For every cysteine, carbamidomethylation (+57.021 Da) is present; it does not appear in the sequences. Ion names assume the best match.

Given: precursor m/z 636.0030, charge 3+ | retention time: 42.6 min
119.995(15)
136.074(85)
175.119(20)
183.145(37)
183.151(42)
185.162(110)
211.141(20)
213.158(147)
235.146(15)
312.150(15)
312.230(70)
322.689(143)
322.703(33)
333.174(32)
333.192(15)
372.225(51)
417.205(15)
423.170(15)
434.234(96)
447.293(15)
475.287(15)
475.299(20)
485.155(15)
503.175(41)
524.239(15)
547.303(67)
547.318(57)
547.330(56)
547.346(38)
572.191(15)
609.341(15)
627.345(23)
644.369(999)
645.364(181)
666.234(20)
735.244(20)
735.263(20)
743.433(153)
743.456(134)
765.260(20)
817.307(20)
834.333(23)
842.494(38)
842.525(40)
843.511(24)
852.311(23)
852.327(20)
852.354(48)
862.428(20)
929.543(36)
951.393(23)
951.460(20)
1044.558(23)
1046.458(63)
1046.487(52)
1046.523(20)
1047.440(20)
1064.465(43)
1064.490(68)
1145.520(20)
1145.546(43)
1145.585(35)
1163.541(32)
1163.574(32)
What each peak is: y6+ (644.369) | y6+ M+1 (645.364) | y7+ (743.433) | b2+ (213.158) | y6++ (322.689) | a2+ (185.162) | y4+ (434.234) | imm Y (136.074) | b3+ (312.230) | b10+ (1064.490) | y5+ (547.318) | b10-H2O+ (1046.487) | y7++ (372.225) | b11-H2O+ (1145.546) | internal PL-CO (183.151) | y8+ (842.525) | y9+ (929.543) | b11+ (1163.574) | y6-NH3+ (627.345) | y10+ (1044.558) | y1+ (175.119) | internal PL (211.141) | b8+ (862.428) | b10-NH3+ (1047.440) | y3+ (333.192) | y4-NH3+ (417.205) | a4+ (447.293) | b4+ (475.287)
What it could be:
  VLVYSGDQDSVVPLTGTR, probability 0.99
Mass error: +1.5 ppm; Explained intensity: 70%; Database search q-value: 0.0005; Precursor neutral mass: 1904.987 Da; Stretches of unproven order: V1-L2, S5-Q8, G16-T17

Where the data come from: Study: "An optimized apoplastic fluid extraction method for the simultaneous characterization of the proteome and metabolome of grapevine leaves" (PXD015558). The biological material was derived from Vitis vinifera. Recorded for this sample: material: leaf apoplastic fluid; extract: apoplastic proteins, methanol/ammonium acetate precipitated, in-gel trypsin digest. Cleavage enzyme: trypsin. MS instrument: TripleTOF 6600.